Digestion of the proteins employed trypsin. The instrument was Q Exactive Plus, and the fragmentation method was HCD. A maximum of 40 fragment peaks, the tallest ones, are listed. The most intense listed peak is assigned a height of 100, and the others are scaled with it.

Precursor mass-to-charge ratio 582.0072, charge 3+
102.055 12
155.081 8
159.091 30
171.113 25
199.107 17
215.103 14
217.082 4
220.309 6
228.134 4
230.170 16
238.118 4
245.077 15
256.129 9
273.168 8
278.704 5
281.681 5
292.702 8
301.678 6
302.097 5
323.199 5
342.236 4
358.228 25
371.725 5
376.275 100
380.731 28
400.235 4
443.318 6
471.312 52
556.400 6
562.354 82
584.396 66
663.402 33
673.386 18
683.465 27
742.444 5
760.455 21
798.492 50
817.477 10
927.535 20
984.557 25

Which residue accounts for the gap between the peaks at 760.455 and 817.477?
Difference 57.022, in line with glycine (G) (residue mass 57.021).

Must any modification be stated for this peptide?
Yes. Modification entry: a TMT 6/10/11-plex tag on the N-terminus and a TMT 6/10/11-plex tag on K11.

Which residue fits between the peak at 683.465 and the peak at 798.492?
The spacing comes out at 115.027. That corresponds to aspartate (D), residue mass 115.027.

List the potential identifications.
* (tmt)-QIIVDEGPTWK(tmt) - firm, 99%

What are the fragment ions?
imm(E) at 102.055 | internal GP at 155.081 | imm(W) at 159.091 | internal PT-28 at 171.113 | internal PT at 199.107 | internal VD at 215.103 | internal DE-28 at 217.082 | tag ion at 230.170 | internal GPT-18 at 238.118 | internal DE at 245.077 | internal GPT at 256.129 | y2-17^2+ at 273.168 | y2^2+ at 281.681 | internal DEG at 302.097 | y3-18^2+ at 323.199 | b1 at 358.228 | y4-18^2+ at 371.725 | y1 at 376.275 | y4^2+ at 380.731 | y5-18^2+ at 400.235 | a2 at 443.318 | b2 at 471.312 | a3 at 556.400 | y2 at 562.354 | b3 at 584.396 | y3 at 663.402 | b4 at 683.465 | y4-18 at 742.444 | y4 at 760.455 | b5 at 798.492 | y5 at 817.477 | b6 at 927.535 | b7 at 984.557

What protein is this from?
Large ribosomal subunit protein uL22 (rplV, A0A6P1ZEH5), residues 73 to 83.

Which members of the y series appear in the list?
y1, y2, y3, y4 and y5.